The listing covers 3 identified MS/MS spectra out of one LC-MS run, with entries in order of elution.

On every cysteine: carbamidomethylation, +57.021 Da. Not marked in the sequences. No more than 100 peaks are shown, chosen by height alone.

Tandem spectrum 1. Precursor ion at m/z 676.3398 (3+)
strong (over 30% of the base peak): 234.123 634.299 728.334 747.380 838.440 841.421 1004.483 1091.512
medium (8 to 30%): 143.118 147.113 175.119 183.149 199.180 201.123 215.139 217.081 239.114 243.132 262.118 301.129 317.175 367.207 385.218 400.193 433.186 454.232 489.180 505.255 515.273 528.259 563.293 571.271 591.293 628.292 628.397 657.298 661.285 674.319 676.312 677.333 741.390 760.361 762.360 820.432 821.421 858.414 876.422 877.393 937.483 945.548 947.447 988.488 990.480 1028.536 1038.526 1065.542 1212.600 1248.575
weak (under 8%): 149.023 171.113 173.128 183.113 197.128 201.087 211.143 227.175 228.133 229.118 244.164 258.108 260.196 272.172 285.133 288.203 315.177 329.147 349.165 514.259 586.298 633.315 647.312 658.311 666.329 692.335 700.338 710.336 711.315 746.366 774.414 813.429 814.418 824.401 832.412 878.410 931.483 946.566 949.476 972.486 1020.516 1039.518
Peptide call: YHVQEALFAEPLNEHTK as its M+1 isotope, confident
Chemical formula: C92H136N24O28; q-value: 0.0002
Peaks accounted for: 838.44 y(7) | 841.42 b(7) | 728.33 b(6) | 634.30 b(11)-H2O++ | 301.13 b(2) | 147.11 y(1) | 400.19 b(3) | 657.30 b(5) | 988.49 b(8) | 385.22 y(3) | 820.43 y(7)-H2O | 1038.53 y(9) | 454.23 internal-EPLN | 528.26 b(4) | 741.39 y(6) | 367.21 y(3)-H2O | 821.42 y(7)-NH3 | 813.43 a(7) | 824.40 b(7)-NH3 | 700.34 a(6) | 949.48 y(8)-H2O | 711.32 b(6)-NH3 | 329.15 b(5)++ | 514.26 y(4) | 692.34 internal-PLNEHT | 710.34 b(6)-H2O | 1020.52 y(9)-H2O

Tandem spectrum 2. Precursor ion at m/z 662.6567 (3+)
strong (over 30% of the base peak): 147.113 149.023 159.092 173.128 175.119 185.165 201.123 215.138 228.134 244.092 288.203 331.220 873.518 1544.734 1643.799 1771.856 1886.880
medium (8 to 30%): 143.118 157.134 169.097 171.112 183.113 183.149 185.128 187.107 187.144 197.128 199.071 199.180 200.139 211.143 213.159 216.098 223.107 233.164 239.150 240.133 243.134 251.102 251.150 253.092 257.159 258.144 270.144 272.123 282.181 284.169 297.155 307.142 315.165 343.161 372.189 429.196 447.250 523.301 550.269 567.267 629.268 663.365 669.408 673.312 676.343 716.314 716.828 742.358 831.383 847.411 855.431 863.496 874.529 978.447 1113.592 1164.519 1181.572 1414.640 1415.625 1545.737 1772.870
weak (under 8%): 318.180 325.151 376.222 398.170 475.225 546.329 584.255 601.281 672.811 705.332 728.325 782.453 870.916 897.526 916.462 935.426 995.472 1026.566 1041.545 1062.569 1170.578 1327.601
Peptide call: VN[Deamidated]GAVISYWFCELDRR, confident
Chemical formula: C89H132N24O26S; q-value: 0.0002
Peaks accounted for: 175.12 y(1) | 1771.86 y(14) | 1886.88 y(15) | 1544.73 y(11) | 159.09 imm(W) | 1643.80 y(12) | 244.09 internal-N[Deamidated]GA | 331.22 y(2) | 228.13 internal-GAV | 272.12 b(3) | 1772.87 y(14) iso1 | 343.16 b(4) | 187.11 a(2) | 978.45 y(7)-NH3 | 315.17 a(4) | 550.27 internal-ISYW | 1164.52 y(8)-NH3 | 1545.74 y(11) iso1 | 831.38 y(6)-NH3 | 995.47 y(7) | 935.43 y(15)-NH3++ | 325.15 b(4)-H2O | 672.81 y(9)++

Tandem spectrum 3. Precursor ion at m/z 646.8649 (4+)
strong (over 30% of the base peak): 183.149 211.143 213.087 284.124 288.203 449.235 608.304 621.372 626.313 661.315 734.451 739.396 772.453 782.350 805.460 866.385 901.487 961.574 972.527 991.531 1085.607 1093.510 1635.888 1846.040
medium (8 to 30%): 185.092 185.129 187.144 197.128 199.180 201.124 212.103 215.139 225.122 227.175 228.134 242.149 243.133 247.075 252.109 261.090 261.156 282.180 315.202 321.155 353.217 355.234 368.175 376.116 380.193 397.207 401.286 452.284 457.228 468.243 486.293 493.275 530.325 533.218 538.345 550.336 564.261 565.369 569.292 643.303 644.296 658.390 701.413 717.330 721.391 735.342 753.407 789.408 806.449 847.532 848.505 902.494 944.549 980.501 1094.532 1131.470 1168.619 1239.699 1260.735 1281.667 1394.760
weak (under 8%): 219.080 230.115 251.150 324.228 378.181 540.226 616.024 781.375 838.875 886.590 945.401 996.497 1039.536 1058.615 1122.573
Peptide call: DPALATGIPILQLLEHIKPN[Deamidated]STNK, confident
Chemical formula: C116H194N30O36; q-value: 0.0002
Peaks accounted for: 661.32 y(6) | 284.12 b(3) | 608.30 b(7)-H2O | 1846.04 y(16) | 449.24 y(4) | 739.40 b(8) | 1635.89 y(14) | 213.09 b(2) | 626.31 b(7) | 1085.61 y(20)-H2O++ | 789.41 y(7) | 397.21 b(4) | 355.23 internal-ILQ | 493.28 internal-LLEH | 212.10 internal-ATG-H2O | 185.09 a(2) | 452.28 internal-PILQ | 721.39 b(8)-H2O | 564.26 y(5) | 261.16 y(2) | 1281.67 y(11) | 282.18 internal-PAL | 353.22 internal-PALA | 380.19 internal-LEH | 225.12 y(4)++ | 468.24 b(5) | 1394.76 y(12) | 643.30 y(6)-H2O | 565.37 internal-PILQL | 569.29 b(6) | 753.41 y(13)-NH3++ | 324.23 internal-IPI | 230.12 internal-ATG | 616.02 y(16)+++

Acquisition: The material is from Schistosoma mansoni. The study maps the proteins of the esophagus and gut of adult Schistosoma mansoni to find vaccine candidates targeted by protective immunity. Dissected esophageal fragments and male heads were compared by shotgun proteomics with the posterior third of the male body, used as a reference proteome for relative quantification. Sample conditions: material: male posterior third (back end); time: adult, 45 days after mouse infection; sex: male. Digest: trypsin.